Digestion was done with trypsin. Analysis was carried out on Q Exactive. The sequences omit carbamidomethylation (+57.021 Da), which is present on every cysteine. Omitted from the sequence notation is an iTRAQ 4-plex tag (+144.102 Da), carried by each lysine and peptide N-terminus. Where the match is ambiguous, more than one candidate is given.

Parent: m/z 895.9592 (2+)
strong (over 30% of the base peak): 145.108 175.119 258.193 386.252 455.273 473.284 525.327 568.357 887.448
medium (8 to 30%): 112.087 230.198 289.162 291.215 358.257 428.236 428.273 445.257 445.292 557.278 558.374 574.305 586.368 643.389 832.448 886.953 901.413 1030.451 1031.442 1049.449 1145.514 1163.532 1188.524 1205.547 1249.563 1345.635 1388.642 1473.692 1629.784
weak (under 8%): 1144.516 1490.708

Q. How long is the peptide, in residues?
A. It contains 14 residues.

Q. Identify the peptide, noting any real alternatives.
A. LQSIGTENTEENRR - 0.99

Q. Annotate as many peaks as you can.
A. {"y1+": 175.119, "b3-H2O+": 455.273, "b3+": 473.284, "cleaved tag": 145.108, "b1+": 258.193, "precursor-NH3++": 887.448, "b4-H2O+": 568.357, "b2+": 386.252, "y10-NH3+": 1188.524, "a1+": 230.198, "a3+": 445.292, "y3-NH3+": 428.236, "b5+": 643.389, "b4+": 586.368, "y7-NH3+": 901.413, "y12-NH3+": 1388.642, "a4+": 558.374, "precursor-H2O++": 886.953, "y10+": 1205.547, "y4-NH3+": 557.278, "y4+": 574.305, "y8-NH3+": 1030.451, "a2+": 358.257, "Imm-R-NH3": 112.087}

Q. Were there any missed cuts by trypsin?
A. 1, namely after R13.